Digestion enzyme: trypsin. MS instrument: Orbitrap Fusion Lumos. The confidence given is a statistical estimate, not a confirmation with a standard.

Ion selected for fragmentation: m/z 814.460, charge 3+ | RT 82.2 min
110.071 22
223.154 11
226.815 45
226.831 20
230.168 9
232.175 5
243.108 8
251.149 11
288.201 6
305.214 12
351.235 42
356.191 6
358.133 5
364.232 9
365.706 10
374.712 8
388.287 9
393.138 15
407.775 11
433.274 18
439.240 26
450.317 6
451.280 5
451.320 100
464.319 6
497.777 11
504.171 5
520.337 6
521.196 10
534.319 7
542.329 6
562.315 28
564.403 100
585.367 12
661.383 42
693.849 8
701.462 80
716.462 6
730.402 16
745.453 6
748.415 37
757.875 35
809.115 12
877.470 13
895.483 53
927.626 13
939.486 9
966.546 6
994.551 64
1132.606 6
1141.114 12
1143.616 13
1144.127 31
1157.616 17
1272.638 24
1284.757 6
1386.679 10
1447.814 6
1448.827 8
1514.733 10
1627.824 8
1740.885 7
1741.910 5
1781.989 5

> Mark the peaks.
y1	451.32
y2	564.40
y3	701.46
y3(2+)	351.24
y4(2+)	407.78
y5	927.63
y5(2+)	464.32
y7(2+)	585.37
y8	1284.76
y9	1447.81
b1	433.27
b2	562.32
b3	661.38
b4	748.42
b5	895.48
b6	994.55
b7	1157.62
b8	1272.64
b9	1386.68
b10	1514.73
b11	1627.82
b13(2+)	939.49
b4-18	730.40
b5-18	877.47
a2	534.32
int(LH-28)	223.15
int(NQ)	243.11
int(LH)	251.15
int(NQL)	356.19
int(DNQ)	358.13
int(LLH)	364.23
int(YDN)	393.14
int(YDNQ)	521.20
imm H	110.07
whole tag	305.21
y9 13C	1448.83

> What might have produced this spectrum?
[TMTpro]-QEVSFVYDNQLLHLK[TMTpro]
Confidence: very high
Other candidates: nothing close